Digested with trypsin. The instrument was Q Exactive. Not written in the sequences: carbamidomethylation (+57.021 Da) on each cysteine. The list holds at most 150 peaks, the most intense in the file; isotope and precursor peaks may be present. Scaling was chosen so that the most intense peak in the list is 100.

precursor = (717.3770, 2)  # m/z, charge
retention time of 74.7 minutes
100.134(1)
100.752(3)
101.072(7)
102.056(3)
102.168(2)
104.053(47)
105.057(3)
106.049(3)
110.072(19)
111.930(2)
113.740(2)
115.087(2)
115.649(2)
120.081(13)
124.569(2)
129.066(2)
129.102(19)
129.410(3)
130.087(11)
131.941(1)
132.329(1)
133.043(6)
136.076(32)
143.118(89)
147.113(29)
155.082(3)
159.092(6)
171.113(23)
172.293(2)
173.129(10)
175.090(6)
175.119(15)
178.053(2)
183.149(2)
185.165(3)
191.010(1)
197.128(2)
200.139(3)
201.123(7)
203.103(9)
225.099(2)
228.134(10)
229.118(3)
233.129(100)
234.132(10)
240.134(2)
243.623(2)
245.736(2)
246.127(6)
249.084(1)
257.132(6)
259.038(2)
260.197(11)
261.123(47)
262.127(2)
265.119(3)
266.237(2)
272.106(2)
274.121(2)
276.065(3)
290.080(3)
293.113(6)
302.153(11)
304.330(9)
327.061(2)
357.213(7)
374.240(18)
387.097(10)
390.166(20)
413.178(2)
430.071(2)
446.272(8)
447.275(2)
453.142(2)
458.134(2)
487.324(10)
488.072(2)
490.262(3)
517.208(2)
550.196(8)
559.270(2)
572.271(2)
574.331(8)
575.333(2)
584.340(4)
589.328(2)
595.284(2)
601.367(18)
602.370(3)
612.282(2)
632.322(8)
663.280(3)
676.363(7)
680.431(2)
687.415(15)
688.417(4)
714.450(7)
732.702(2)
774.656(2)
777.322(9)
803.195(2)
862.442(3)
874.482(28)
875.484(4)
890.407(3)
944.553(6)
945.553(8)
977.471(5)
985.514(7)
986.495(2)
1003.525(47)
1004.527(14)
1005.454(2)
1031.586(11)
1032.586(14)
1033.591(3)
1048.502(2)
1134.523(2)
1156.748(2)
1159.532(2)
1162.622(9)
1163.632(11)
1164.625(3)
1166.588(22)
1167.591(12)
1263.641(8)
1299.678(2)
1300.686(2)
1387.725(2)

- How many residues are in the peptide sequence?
  12 amino acid residues.

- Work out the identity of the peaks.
  147.113: y1 +K
260.197: y2 +L
374.240: y3 +N
487.324: y4 +I
601.367: y5 +N
714.450: y6 +I
874.482: y7 +C
1003.525: y8 +E
1166.588: y9 +Y
1263.641: y10 +P
632.322: y10²⁺
171.113: b2 +GI
129.102: y1-H2O
130.087: y1-NH3
357.213: y3-NH3
584.340: y5-NH3
985.514: y8-H2O
986.495: y8-NH3
143.118: a2
390.166: internal PYE
453.142: internal YEC
517.208: internal ECIN
550.196: internal PYEC
663.280: internal PYECI
777.322: internal PYECIN
102.056: imm. E
133.043: imm. C(cam)
136.076: imm. Y
602.370: y5 13C
875.484: y7 13C
1004.527: y8 13C
1167.591: y9 13C

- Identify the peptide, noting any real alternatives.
  - GIPYECININLK | 99%

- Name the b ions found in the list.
  b2.